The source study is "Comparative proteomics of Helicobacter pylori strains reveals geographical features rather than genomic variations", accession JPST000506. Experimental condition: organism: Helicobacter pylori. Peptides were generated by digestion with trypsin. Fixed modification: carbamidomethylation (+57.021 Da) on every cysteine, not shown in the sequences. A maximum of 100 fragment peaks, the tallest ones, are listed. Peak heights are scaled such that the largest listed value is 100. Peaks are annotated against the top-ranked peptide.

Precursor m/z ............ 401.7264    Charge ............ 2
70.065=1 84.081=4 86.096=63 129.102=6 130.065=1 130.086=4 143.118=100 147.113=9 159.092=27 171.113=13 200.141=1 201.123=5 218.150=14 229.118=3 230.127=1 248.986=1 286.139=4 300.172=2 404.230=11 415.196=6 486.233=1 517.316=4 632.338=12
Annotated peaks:
84.08	immonium K-NH3
86.10	immonium L/I
129.10	y1-H2O
130.09	y1-NH3
143.12	a2
147.11	y1
159.09	immonium W
171.11	b2
200.14	y2-H2O
201.12	y2-NH3
218.15	y2
229.12	int(LD)
286.14	b3
300.17	int(LW)
404.23	y3
415.20	int(DLW)
486.23	int(DLWA)
517.32	y4
632.34	y5
Best candidate: GLDLWAK (0.99)
Monoisotopic mass: 801.4385 Da; Precursor mass error: -0.3 ppm; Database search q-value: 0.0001; From protein: Orotidine 5'-phosphate decarboxylase (pyrF, P56155); Measured neutral mass: 801.438 Da; Stretches of unproven order: G1-L2